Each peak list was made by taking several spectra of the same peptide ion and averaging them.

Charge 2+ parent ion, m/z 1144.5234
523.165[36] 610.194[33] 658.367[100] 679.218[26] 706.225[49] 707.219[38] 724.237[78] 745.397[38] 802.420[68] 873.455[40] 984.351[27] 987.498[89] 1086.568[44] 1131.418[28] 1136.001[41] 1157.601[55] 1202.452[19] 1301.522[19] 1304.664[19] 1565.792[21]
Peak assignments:
523.17 → b4
610.19 → b5
658.37 → y6
706.23 → b6-H2O
707.22 → b6-H2O isotope
724.24 → b6
745.40 → y7
802.42 → y8
873.46 → y9
984.35 → b8
987.50 → y10
1086.57 → y11
1131.42 → b9
1136.00 → prec-NH3^2
1157.60 → y12
1202.45 → b10
1301.52 → b11
1304.66 → y13
Proposed sequence: MMMESNPYFAVNAGSPLDVSK
Confidence: 0.99
Alternative assignments: n/a
Modifications: none
Monoisotopic mass: 2287.0323 Da
Share of listed intensity explained: 95%

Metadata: Source organism: Zea mays. Precursor fragmentation: CID.